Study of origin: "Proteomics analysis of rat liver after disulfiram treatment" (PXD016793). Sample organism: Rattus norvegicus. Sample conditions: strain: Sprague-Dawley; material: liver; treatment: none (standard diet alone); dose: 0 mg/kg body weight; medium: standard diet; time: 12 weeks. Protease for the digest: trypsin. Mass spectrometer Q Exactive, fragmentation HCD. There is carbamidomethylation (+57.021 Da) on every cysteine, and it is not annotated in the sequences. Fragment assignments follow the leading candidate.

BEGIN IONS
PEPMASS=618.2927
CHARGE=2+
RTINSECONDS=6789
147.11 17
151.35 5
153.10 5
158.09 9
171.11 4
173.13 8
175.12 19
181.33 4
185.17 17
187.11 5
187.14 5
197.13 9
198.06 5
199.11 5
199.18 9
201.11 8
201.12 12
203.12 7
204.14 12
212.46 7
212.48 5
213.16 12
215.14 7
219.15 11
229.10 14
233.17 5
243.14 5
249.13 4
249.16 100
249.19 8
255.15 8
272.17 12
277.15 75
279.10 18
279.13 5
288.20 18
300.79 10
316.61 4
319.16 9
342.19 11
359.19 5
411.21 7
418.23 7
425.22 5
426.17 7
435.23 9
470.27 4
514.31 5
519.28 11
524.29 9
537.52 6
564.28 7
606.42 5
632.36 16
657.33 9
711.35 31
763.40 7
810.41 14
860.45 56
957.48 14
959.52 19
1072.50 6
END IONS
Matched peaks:
175.12	y1
272.17	y2
435.23	y3
564.28	y4
711.35	y5
810.41	y6
957.48	y7
1072.50	y8
279.10	b2
426.17	b3
158.09	y1-NH3
255.15	y2-NH3
Proposed peptides: {"YDFVFEYPR": "confident"}
Modified residues: none
Precursor error: +4.0 ppm
Backbone bonds with an ion: 8 of 8
Observed mass: 1234.571 Da
Residues the ladder does not order: none